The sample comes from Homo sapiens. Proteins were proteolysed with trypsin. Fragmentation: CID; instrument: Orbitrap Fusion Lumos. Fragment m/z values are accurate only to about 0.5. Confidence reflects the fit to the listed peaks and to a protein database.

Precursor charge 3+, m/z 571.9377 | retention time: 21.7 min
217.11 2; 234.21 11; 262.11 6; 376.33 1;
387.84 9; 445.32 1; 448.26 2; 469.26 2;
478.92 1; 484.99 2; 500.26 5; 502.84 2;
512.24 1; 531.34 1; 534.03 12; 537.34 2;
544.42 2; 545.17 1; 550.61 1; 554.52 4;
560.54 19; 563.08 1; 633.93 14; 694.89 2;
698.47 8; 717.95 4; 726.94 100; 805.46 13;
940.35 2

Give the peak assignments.
m/z 376.33: y1
m/z 387.84: y4++
m/z 502.84: y6++
m/z 633.93: y8++
m/z 698.47: y9++
m/z 726.94: y10++
m/z 534.03: y11+++
m/z 262.11: b2
m/z 448.26: b4
m/z 940.35: b8
m/z 717.95: y10-H2O++
m/z 234.21: a2

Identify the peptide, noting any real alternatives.
NFGEDM[+15.9949]DDERLK[+229.1629] [firm]

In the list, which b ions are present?
b2, b4 and b8.

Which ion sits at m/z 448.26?
m/z 448.26 = b4; the first 4 residues (NFGE), charge 1+.

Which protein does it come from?
Polyadenylate-binding protein 1 (PABPC1, P11940), residues 197 to 208; it is shared, with other genes numbering 1.